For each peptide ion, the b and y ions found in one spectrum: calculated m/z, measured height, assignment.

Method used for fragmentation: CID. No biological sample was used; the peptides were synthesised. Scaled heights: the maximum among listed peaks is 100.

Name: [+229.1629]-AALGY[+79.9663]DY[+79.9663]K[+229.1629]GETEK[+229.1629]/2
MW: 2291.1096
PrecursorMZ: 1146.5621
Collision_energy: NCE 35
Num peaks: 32
372.2444 15 b2
376.2757 45 y1
485.3285 31 b3
505.3183 19 y2
542.3500 19 b4
575.3476 19 y6^2
606.3660 14 y3
696.8624 5 y7^2
735.4086 5 y4
750.8507 11 b8^2
754.3759 6 y8^2
779.3615 5 b9^2
785.3796 12 b5
792.4301 28 y5
843.8828 15 b10^2
875.8907 10 y9^2
894.4066 9 b11^2
900.4066 100 b6
904.4015 9 y10^2
958.9279 20 b12^2
960.9435 23 y11^2
996.4621 31 y12^2
1392.7177 73 y7
1500.6941 13 b8
1507.7445 3 y8
1557.7156 4 b9
1686.7582 19 b10
1750.7742 2 y9
1807.7957 14 y10
1916.8484 9 b12
1920.8798 4 y11
1991.9169 2 y12

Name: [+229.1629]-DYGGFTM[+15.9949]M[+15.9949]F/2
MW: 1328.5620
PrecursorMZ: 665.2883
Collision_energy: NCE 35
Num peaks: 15
313.1216 53 y2
345.1971 18 b1
460.1570 35 y3
508.2605 43 b2
561.2047 63 y4
565.2819 23 b3
622.3034 30 b4
708.2731 10 y5
765.2946 8 y6
769.3718 75 b5
822.3161 15 y7
870.4195 47 b6
985.3794 20 y8
1017.4549 100 b7
1164.4904 8 b8

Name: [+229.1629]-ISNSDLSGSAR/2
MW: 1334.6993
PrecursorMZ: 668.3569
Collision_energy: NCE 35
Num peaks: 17
343.2543 15 b1
390.2096 3 y4
430.2863 8 b2
477.2416 5 y5
544.3292 5 b3
590.3256 100 y6
631.3613 4 b4
705.3526 3 y7
746.3882 93 b5
792.3846 12 y8
859.4723 11 b6
906.4276 6 y9
946.5043 8 b7
993.4596 31 y10
1003.5258 4 b8
1090.5577 6 b9
1161.5948 8 b10

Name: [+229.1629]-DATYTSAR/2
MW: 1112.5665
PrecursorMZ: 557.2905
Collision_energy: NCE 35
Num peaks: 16
175.1190 67 y1
246.1561 17 y2
299.1532 17 y5^2
333.1881 25 y3
345.1971 58 b1
385.1956 33 y7^2
416.2343 67 b2
434.2358 50 y4
517.2819 67 b3
597.2991 33 y5
680.3453 50 b4
698.3468 58 y6
769.3839 100 y7
781.3929 50 b5
868.4250 92 b6
939.4621 92 b7

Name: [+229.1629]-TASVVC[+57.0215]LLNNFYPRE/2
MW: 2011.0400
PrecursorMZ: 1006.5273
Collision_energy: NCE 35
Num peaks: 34
331.2179 4 b1
401.2143 9 y3
402.2550 9 b2
470.2196 1 y7^2
489.2870 7 b3
526.7616 2 y8^2
564.2776 7 y4
583.3036 4 y9^2
588.3555 15 b4
663.3190 3 y10^2
687.4238 12 b5
711.3461 6 y5
712.8532 8 y11^2
762.3874 10 y12^2
805.9034 10 y13^2
825.3890 22 y6
841.4219 22 y14^2
847.4545 15 b6
933.0007 100 b14^2
939.4319 21 y7
960.5386 28 b7
1052.5160 9 y8
1073.6227 12 b8
1165.6000 9 y9
1187.6655 9 b9
1301.7085 9 b10
1325.6307 21 y10
1424.6991 15 y11
1448.7769 5 b11
1523.7675 8 y12
1610.7996 8 y13
1611.8402 15 b12
1681.8367 7 y14
1708.8929 1 b13

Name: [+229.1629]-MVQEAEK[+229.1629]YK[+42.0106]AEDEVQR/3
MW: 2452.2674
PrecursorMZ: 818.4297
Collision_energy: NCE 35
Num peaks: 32
303.1775 2 y2
361.2107 8 b1
402.2459 9 y3
460.2791 7 b2
531.2885 41 y4
588.3377 11 b3
637.8625 16 b7^2
646.3155 11 y5
717.3802 12 b4
719.3942 17 b8^2
768.9146 23 y10^2
775.3581 6 y6
788.4174 8 b5
804.4470 24 b9^2
833.4359 3 y11^2
839.9656 12 b10^2
846.3952 13 y7
868.9545 22 y12^2
904.4869 23 b11^2
917.4600 11 b6
933.4758 4 y13^2
962.0003 100 b12^2
997.5051 10 y14^2
1016.5007 11 y8
1026.5216 38 b13^2
1047.0393 13 y15^2
1076.0558 5 b14^2
1140.0851 17 b15^2
1179.5641 8 y9
1274.7179 2 b7
1437.7812 1 b8
1536.8219 1 y10

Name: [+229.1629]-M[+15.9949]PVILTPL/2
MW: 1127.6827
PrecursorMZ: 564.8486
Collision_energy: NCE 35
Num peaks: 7
229.1547 53 y2
330.2024 13 y3
443.2864 18 y4
573.3268 1 b3
686.4108 7 b4
799.4949 19 b5
900.5426 100 b6

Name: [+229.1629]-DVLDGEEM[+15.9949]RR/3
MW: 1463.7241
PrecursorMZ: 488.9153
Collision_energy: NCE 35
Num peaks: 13
175.1190 4 y1
239.6314 8 y3^2
304.1527 8 y4^2
345.1971 4 b1
397.1847 100 y6^2
444.2656 12 b2
454.6982 16 y7^2
478.2555 12 y3
557.3496 16 b3
560.7744 4 y9^2
645.8135 8 b9^2
672.3766 64 b4
987.4832 4 b7

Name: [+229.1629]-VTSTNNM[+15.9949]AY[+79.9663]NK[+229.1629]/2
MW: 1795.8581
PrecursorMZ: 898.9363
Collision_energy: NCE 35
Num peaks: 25
329.2386 41 b1
376.2757 72 y1
430.2863 42 b2
476.2141 10 y5^2
490.3187 27 y2
517.3184 32 b3
590.2570 11 y7^2
618.3660 39 b4
640.7808 6 y8^2
684.2968 14 y9^2
732.4089 50 b5
733.3483 77 y3
734.8207 30 y10^2
804.3854 54 y4
846.4518 100 b6
951.4208 28 y5
993.4872 27 b7
1064.5244 16 b8
1065.4637 43 y6
1179.5067 31 y7
1280.5543 25 y8
1307.5541 26 b9
1367.5864 22 y9
1421.5969 23 b10
1468.6340 44 y10

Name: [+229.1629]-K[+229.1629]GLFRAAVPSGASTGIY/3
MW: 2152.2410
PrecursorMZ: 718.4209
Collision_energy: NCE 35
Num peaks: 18
295.1652 3 y2
540.2664 1 y5
587.4281 3 b1
601.8923 18 b7^2
611.3035 3 y6
625.3304 1 y13^2
651.4265 29 b8^2
699.9529 1 b9^2
743.4689 4 b10^2
771.9797 3 b11^2
807.4982 18 b12^2
851.0142 30 b13^2
852.4098 14 y9
901.5381 26 b14^2
904.6021 1 b4
930.0488 100 b15^2
986.5908 36 b16^2
1301.8458 1 b8

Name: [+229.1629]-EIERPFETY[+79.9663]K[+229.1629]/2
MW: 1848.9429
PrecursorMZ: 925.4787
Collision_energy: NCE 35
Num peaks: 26
359.2128 26 b1
376.2757 59 y1
472.2969 23 b2
501.2845 5 b6^2
547.2621 2 y6^2
565.8058 3 b7^2
601.3395 69 b3
616.3297 10 b8^2
619.3054 11 y2
625.3126 10 y7^2
689.8339 5 y8^2
720.3531 65 y3
737.8445 6 b9^2
746.3759 57 y9^2
757.4406 87 b4
849.3957 15 y4
854.4933 82 b5
996.4641 19 y5
1001.5618 25 b6
1093.5168 100 y6
1130.6044 62 b7
1231.6520 17 b8
1249.6179 37 y7
1378.6605 10 y8
1474.6816 22 b9
1491.7446 17 y9